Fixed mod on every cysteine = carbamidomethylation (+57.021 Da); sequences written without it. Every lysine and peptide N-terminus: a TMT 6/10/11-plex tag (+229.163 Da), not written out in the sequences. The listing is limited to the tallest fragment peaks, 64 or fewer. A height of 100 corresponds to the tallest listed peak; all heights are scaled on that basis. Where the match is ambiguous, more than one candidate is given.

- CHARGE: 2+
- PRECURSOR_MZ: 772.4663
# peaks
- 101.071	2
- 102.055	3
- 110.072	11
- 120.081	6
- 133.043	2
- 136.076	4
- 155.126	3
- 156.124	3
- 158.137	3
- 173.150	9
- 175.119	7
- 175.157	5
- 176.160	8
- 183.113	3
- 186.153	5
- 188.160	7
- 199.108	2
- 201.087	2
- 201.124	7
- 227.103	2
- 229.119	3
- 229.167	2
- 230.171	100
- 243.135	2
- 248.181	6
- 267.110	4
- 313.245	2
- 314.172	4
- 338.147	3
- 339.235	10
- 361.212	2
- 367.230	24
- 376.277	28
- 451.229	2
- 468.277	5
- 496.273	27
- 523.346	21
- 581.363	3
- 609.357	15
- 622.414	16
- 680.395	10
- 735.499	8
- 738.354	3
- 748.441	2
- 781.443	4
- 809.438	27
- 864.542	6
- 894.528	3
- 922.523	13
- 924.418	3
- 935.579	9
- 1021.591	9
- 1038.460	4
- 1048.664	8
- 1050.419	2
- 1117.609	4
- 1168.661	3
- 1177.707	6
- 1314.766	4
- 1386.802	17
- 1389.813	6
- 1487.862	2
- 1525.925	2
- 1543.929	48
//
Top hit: HELAEIVFK (secure, 99%)
Formula: C67[13C]8H120N14[15N]2O18; Theoretical neutral mass: 1542.9176 Da; Precursor error: +0.3 ppm; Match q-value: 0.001; Protein match: Small ribosomal subunit protein uS17m (MRPS17, Q9Y2R5); Protein positions: 79-87; Measured neutral mass: 1542.918 Da
Interpreted peaks: y1 = 376.277; y2 = 523.346; y3 = 622.414; y4 = 735.499; y5 = 864.542; y6 = 935.579; y7 = 1048.664; y8 = 1177.707; b1 = 367.230; b2 = 496.273; b3 = 609.357; b4 = 680.395; b5 = 809.438; b6 = 922.523; b7 = 1021.591; b8 = 1168.661; a1 = 339.235; a2 = 468.277; a3 = 581.363; a5 = 781.443; a6 = 894.528; prec = 1543.929; int AE = 201.087; int EL = 243.135; int ELA = 314.172; Imm-E = 102.055; Imm-H = 110.072; Imm-F = 120.081; whole tag = 230.171

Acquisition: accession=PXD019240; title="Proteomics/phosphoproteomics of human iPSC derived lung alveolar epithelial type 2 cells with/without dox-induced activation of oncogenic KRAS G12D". Sample: Homo sapiens. Conditions of this sample: strain: iPSC line with NKX2-1 GFP and SFTPC tdTomato reporters; material: iPSC-derived alveolar epithelial type 2 cells; genotype: doxycycline-inducible KRAS G12D in AAVS1; extract: whole proteome; tmt mix: doxycycline vs vehicle. enzyme=trypsin. MS used: Q Exactive HF-X. These are deconvoluted peaks, so an ion of higher charge, the precursor included, can appear at its 1+ m/z.